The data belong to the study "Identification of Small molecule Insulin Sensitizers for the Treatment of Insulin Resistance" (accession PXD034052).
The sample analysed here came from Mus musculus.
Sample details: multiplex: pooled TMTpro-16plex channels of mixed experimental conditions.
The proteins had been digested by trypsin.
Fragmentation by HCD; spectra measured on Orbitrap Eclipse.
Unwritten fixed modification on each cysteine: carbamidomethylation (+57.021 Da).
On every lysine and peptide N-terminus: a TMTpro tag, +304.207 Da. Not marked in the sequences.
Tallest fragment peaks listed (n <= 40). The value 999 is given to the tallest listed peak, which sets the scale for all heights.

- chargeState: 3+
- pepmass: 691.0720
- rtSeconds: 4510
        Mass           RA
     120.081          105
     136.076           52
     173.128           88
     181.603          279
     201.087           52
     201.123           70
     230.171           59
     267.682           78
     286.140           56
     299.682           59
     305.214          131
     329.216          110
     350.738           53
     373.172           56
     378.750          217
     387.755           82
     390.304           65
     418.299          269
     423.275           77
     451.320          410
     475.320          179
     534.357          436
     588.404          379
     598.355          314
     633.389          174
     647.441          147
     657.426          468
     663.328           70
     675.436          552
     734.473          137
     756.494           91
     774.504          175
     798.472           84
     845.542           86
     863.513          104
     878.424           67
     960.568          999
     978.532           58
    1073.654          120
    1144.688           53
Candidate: IGLSVADLAESIM[+15.9949]K
Match confidence: high, 99%
Modified residues: oxidation on M13
Calculated mass: 2070.1892 Da
Precursor mass error: +2.4 ppm
Share of listed intensity explained: 80%
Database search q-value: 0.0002
Taxon: Mus musculus
Neutral mass: 2070.194 Da
Stretches of unproven order: S11-I12
Ions assigned:
451.320,y1
598.355,y2
299.682,y2^2+
798.472,y4
418.299,b1
475.320,b2
588.404,b3
675.436,b4
774.504,b5
845.542,b6
960.568,b7
1073.654,b8
1144.688,b9
534.357,y2-CH4SO
267.682,y2-CH4SO^2+
734.473,y4-CH4SO
863.513,y5-CH4SO
657.426,b4-H2O
756.494,b5-H2O
390.304,a1
647.441,a4
173.128,internal LS-CO
201.087,internal AE
201.123,internal LS
286.140,internal VAD
373.172,internal SVAD
305.214,intact tag